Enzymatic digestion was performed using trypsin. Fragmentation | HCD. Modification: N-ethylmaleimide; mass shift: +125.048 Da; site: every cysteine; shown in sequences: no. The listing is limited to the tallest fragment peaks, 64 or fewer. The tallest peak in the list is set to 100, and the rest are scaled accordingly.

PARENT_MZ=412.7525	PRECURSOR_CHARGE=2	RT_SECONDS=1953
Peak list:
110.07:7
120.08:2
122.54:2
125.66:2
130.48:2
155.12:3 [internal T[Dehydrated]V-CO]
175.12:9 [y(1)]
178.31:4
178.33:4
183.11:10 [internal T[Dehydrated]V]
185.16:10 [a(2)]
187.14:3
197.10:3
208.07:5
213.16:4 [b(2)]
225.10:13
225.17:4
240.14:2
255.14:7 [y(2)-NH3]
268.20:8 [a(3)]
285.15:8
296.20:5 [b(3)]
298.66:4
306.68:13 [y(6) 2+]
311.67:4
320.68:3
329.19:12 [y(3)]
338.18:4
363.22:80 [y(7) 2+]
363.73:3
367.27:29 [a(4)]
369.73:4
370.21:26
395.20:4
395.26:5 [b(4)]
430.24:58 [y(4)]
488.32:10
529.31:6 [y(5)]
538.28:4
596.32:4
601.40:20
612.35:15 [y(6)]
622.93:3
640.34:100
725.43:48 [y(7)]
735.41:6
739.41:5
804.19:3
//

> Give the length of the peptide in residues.
8 residues long.

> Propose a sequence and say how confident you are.
- VIT[Dehydrated]VTGPR | high

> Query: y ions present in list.
y1, y3, y4, y5, y6 and y7.